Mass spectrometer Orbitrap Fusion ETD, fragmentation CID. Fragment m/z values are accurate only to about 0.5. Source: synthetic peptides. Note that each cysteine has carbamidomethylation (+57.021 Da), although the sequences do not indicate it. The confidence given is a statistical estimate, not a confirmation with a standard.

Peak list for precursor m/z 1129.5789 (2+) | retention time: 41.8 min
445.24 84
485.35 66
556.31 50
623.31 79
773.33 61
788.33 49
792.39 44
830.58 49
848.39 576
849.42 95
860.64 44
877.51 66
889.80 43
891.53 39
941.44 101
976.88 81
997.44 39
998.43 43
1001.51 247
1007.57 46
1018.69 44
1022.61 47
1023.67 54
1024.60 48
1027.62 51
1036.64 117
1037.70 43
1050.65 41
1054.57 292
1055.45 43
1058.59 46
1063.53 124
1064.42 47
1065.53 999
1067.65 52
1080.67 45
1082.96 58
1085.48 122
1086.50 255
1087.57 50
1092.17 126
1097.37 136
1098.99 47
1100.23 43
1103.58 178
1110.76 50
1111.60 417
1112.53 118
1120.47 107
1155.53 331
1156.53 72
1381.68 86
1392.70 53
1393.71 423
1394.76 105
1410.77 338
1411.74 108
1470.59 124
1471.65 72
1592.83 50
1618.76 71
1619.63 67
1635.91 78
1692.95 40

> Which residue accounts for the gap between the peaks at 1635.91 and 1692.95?
The separation is 57.04, consistent with glycine (G) at residue mass 57.02.

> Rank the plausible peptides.
QGLQVLTHPEPPLPQGPYTEG
Confidence: secure, 99%

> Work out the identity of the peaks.
623.31 y6; 848.39 y8; 849.42 y8 13C; 877.51 b8; 1058.59 y10; 1065.53 y20++; 1085.48 b10-H2O; 1086.50 b10-NH3; 1087.57 b10-NH3 13C; 1092.17 b20++; 1103.58 b10; 1120.47 parent-H2O++; 1155.53 y11; 1156.53 y11 13C; 1381.68 y13; 1392.70 b13-H2O; 1393.71 b13-NH3; 1394.76 b13-NH3 13C; 1410.77 b13; 1411.74 b13 13C; 1635.91 b15; 1692.95 b16